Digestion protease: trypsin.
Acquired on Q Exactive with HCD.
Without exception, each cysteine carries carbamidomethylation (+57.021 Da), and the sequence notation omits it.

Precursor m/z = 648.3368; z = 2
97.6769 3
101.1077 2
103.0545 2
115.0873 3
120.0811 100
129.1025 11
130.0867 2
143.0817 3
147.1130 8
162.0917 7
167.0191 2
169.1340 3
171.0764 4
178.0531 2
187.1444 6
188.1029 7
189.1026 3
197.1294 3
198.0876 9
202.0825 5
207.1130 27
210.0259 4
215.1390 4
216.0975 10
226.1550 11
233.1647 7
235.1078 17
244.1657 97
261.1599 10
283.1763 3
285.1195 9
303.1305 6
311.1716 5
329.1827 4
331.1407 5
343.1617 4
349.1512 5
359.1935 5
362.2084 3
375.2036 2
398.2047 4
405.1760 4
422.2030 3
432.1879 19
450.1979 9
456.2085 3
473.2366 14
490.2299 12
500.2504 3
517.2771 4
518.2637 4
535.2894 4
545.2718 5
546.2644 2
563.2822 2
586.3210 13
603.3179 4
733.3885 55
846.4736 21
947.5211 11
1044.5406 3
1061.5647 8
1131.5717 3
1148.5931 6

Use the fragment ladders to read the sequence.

Neutral mass 1294.659 Da (precursor m/z 648.3368, 2+).

Start at 19.018 (water plus a proton) and follow the y series from the C-terminus:
y1 147.1130: +128.0952 = K
y2 244.1657: +97.0527 = P
y3 359.1935: +115.0278 = D
y4 473.2366: +114.0431 = N
y5 586.3210: +113.0844 = L/I
y6 733.3885: +147.0675 = F
y7 846.4736: +113.0851 = L/I
y8 947.5211: +101.0475 = T
y9 1061.5647: +114.0436 = N
y10 1148.5931: +87.0284 = S
What is left from the last y ion to MH+: 147.07 = F

b series, N-terminal end first, starting from the mass of a proton (1.007):
b2 235.1078: +234.1005 = a mass that would fit A + Y, or F + S, or H + P
b3 349.1512: +114.0434 = N
b4 450.1979: +101.0467 = T
b5 563.2822: +113.0843 = L/I

FSNTIFINDPK matches; calculated mass 1294.656 Da. Caveat: nothing in these steps tells L from I.

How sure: almost certain, 99%
Peak assignments: 101.11 K immonium; 120.08 F immonium; 129.10 y1-H2O; 130.09 y1-NH3; 147.11 y1; 187.14 TI-CO internal; 188.10 NT-CO internal; 197.13 TI-H2O internal; 198.09 NT-H2O internal; 202.08 SN internal; 207.11 a2; 215.14 TI internal; 216.10 NT internal; 226.16 y2-H2O; 233.16 IF-CO internal; 235.11 b2; 244.17 y2; 261.16 IF internal; 285.12 SNT-H2O internal; 303.13 SNT internal; 311.17 NTI-H2O internal; 329.18 NTI internal; 331.14 b3-H2O; 343.16 IND internal; 349.15 b3; 359.19 y3; 362.21 TIF internal; 375.20 FIN internal; 422.20 a4; 432.19 b4-H2O; 450.20 b4; 456.21 y4-NH3; 473.24 y4; 490.23 FIND internal; 535.29 a5; 545.27 b5-H2O; 563.28 b5; 586.32 y5; 733.39 y6; 846.47 y7; 947.52 y8; 1044.54 y9-NH3; 1061.56 y9; 1131.57 y10-NH3; 1148.59 y10